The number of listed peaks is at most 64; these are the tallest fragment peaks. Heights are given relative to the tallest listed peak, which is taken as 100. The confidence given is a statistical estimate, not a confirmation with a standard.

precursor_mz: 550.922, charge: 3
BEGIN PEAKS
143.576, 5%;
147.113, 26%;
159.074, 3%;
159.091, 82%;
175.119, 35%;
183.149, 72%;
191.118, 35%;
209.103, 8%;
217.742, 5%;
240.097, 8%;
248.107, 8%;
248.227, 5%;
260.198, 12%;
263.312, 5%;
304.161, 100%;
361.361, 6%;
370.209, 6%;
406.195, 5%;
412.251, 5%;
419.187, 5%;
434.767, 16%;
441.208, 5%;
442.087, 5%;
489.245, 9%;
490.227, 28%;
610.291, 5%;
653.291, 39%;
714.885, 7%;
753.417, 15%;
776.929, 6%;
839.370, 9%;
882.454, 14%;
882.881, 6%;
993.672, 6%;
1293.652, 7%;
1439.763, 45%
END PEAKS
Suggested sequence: QQLQEANWYAN[+0.9840]ER
Estimated confidence: 0.99
PTMs: deamidation on N11
Elemental formula: C71H103N21O25
Monoisotopic mass: 1649.7434 Da
Explained intensity: 48%
Backbone bonds with an ion: 7 of 12
Neutral mass: 1649.744 Da
Peak identities: 175.119 [y(1)]; 304.161 [y(2)]; 419.187 [y(3)]; 490.227 [y(4)]; 653.291 [y(5)]; 839.370 [y(6)]; 370.209 [b(3)]; 240.097 [b(2)-NH3]; 159.091 [imm. W]

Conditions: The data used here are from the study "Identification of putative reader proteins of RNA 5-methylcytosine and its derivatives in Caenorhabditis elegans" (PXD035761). The sample was prepared from Caenorhabditis elegans. Sample conditions: material: whole worm lysate, RNA bait pulldown; time: gravid adult; medium: NGM plates with E. coli HB101. Proteolysis: trypsin. Mass spectrometer: Q Exactive. Fragment peaks have been charge-reduced to 1+ wherever their charge could be determined.